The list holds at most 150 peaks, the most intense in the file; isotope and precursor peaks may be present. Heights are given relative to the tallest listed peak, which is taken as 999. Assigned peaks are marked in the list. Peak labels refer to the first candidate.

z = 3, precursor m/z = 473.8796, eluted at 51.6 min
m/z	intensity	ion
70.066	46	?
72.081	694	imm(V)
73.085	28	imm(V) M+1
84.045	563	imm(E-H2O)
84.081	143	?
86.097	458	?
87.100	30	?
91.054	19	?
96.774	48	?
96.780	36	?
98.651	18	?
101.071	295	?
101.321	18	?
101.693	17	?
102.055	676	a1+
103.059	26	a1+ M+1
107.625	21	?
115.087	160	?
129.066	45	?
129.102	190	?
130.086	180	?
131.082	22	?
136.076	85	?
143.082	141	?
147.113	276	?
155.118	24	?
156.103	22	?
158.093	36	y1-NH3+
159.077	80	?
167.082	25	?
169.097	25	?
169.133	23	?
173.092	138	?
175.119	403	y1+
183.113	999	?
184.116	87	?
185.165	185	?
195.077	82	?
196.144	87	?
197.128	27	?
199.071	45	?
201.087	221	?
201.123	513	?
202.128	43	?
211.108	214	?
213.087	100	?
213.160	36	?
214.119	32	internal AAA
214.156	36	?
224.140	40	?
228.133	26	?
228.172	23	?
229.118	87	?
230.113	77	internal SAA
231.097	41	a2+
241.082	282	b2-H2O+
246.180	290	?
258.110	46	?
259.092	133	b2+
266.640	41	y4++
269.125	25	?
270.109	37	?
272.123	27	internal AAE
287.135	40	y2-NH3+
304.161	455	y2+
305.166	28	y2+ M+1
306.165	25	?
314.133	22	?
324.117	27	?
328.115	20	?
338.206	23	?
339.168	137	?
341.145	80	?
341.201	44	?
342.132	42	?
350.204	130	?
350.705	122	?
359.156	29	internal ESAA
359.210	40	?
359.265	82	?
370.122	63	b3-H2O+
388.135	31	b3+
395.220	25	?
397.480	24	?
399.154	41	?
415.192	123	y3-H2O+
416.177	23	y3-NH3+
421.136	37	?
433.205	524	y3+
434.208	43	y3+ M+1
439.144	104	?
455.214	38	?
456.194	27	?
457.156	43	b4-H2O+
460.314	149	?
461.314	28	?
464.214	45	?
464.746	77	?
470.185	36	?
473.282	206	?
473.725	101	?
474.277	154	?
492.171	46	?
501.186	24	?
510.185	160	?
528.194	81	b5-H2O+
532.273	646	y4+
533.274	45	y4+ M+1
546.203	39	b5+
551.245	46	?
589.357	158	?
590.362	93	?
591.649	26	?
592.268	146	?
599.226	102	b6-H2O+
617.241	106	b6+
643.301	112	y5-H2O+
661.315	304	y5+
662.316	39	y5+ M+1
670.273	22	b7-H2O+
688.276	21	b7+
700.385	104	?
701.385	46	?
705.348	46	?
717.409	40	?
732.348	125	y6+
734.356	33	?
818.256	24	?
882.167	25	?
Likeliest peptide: EEESAAAAEVEER, 99%
Calculated monoisotopic mass: 1418.6161 Da | Error: +0.6 ppm | Intensity explained: 41% | Cleavages seen: 10 of 12 | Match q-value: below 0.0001 | Neutral mass: 1418.617 Da
Another precursor seems to contribute: EVQETIVK (2+), giving y1+ 147.113, b2+ 229.118, y2+ 246.180, y3+ 359.265, y4+ 460.314, y5+ 589.357, y6+ 717.409

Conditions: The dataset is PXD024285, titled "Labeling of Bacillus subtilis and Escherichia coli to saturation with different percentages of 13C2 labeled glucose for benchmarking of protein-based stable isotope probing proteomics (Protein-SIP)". Species in the dataset: Escherichia coli and Bacillus subtilis subsp. subtilis 6051-HGW. Protein cleavage by trypsin. The spectra come from Q Exactive Plus, and fragmentation was by HCD.